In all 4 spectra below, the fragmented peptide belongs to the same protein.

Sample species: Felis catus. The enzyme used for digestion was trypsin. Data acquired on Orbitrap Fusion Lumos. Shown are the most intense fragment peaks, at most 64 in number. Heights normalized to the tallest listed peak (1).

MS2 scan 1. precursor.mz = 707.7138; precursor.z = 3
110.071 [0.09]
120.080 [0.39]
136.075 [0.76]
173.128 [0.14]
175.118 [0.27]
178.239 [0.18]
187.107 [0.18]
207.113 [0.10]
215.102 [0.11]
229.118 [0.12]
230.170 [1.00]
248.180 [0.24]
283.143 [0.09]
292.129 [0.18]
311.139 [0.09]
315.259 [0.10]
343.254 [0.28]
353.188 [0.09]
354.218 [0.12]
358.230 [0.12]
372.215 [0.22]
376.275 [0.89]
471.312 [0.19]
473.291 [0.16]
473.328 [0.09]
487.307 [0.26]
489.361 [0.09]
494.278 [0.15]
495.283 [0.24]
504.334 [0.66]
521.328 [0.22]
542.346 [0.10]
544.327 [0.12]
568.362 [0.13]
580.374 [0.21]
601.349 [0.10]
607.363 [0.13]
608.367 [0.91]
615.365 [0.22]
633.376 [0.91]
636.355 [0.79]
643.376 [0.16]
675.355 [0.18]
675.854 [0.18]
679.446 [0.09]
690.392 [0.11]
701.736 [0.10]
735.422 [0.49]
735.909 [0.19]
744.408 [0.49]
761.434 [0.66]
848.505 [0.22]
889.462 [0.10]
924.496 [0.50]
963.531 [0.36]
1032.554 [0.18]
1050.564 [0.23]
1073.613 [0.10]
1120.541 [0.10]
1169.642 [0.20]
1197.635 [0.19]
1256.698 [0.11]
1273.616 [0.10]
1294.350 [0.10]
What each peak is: 376.275: y1, 504.334: y2, 633.376: y3, 761.434: y4, 924.496: y5, 1273.616: y8, 521.328: b2, 636.355: b3, 735.422: b4, 848.505: b5, 963.531: b6, 1050.564: b7, 1197.635: b8, 487.307: y2-NH3, 615.365: y3-H2O, 744.408: y4-NH3, 372.215: y4-H2O²⁺, 1032.554: b7-H2O, 1169.642: a8, 187.107: int(DV-CO), 215.102: int(DV), 229.118: int(ID), 283.143: int(FY-CO), 292.129: int(YQ), 311.139: int(FY), 473.291: int(K(+229.16)D), 120.080: imm F, 136.075: imm Y, 230.170: whole tag
Likeliest peptide: YK(+229.16)DVIDSFYQEQK(+229.16)
Estimated probability: 99%

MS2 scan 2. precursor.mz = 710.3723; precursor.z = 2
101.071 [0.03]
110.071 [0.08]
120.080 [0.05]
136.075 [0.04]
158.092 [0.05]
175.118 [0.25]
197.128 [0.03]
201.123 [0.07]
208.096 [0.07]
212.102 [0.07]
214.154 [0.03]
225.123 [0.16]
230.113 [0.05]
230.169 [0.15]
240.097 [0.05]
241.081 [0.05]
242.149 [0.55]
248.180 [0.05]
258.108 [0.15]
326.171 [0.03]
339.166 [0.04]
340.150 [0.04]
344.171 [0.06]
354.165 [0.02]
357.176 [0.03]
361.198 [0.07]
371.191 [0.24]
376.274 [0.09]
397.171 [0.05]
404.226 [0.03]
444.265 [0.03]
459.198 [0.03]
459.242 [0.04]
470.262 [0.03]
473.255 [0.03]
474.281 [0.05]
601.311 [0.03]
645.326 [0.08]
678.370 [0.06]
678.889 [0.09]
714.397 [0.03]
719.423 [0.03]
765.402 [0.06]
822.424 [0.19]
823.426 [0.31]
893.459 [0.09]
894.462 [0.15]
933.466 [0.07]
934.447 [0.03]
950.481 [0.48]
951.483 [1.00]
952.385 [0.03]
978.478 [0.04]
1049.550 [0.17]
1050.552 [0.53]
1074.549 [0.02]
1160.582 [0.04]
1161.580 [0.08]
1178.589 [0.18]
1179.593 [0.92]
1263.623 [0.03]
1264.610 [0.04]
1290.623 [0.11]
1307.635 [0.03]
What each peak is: 175.118: y1, 361.198: y2, 474.281: y3, 678.370: y5, 765.402: y6, 822.424: y7, 893.459: y8, 950.481: y9, 1049.550: y10, 1178.589: y11, 242.149: b2, 371.191: b3, 470.262: b4, 158.092: y1-NH3, 344.171: y2-NH3, 1160.582: y11-H2O, 225.123: b2-NH3, 354.165: b3-NH3, 214.154: a2, 339.166: int(QEV-H2O), 357.176: int(QEV), 101.071: imm Q, 120.080: imm F
Likeliest peptide: IQEVGAGSGFLWR
Estimated probability: 99%

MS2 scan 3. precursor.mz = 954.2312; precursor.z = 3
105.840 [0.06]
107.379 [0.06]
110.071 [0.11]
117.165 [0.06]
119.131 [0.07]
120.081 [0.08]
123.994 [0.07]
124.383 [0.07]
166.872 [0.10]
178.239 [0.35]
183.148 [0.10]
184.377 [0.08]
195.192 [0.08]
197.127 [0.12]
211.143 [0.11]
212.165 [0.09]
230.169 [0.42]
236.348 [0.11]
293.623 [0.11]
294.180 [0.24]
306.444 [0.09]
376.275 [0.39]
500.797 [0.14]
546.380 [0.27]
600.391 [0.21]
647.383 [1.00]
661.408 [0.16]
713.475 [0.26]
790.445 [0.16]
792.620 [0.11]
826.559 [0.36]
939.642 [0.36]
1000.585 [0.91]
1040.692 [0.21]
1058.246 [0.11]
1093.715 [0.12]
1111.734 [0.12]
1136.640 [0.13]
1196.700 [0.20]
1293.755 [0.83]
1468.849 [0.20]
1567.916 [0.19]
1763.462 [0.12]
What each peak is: 376.275: y1, 546.380: y3, 661.408: y4, 790.445: y5, 1000.585: y7, 500.797: y7²⁺, 1196.700: y9, 1293.755: y10, 647.383: y10²⁺, 600.391: b3, 713.475: b4, 826.559: b5, 939.642: b6, 1040.692: b7, 1111.734: b8, 1468.849: b12, 1567.916: b13, 1093.715: b8-H2O, 183.148: int(PI-CO), 197.127: int(VP), 211.143: int(PI), 294.180: int(VPP), 230.169: whole tag
Likeliest peptide: LK(+229.16)EIIITAGGENVPPVPIEDAVK(+229.16)
Estimated probability: 99%

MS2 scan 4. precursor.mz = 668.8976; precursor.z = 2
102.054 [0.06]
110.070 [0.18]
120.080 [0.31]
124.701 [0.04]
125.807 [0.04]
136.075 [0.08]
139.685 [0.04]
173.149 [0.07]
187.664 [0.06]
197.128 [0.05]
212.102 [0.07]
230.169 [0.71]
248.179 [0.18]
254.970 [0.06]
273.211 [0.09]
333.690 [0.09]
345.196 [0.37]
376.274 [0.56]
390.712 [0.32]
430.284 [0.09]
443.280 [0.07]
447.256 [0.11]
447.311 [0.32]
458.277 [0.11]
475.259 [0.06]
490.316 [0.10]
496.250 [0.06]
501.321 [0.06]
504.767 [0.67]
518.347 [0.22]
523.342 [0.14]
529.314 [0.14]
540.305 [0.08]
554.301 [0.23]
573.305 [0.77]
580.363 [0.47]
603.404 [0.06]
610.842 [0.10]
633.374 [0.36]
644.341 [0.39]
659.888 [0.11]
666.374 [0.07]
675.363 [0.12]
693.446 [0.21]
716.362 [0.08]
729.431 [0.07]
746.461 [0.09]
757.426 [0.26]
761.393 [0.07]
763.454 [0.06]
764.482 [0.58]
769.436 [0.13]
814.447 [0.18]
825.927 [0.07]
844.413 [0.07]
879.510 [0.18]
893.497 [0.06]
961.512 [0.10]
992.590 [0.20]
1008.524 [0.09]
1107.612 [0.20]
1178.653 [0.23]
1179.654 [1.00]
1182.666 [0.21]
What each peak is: 376.274: y1, 523.342: y2, 580.363: y3, 693.446: y4, 764.482: y5, 879.510: y6, 992.590: y7, 345.196: b1, 458.277: b2, 573.305: b3, 644.341: b4, 757.426: b5, 814.447: b6, 961.512: b7, 430.284: a2, 729.431: a5, 659.888: prec-H2O²⁺, 120.080: imm F, 230.169: whole tag
Likeliest peptide: (+229.16)-DLN(+0.98)ALGFK(+229.16)
Estimated probability: 99%

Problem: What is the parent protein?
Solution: Long-chain-fatty-acid--CoA ligase ACSBG1 (ACSBG1, A0ABI7Z3X1).

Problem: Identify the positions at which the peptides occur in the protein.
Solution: DLNALGFK (186-193), IQEVGAGSGFLWR (454-466), LKEIIITAGGENVPPVPIEDAVK (634-656), YKDVIDSFYQEQK (779-791).

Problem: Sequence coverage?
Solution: Coverage by residue: 57 of 792 (7%).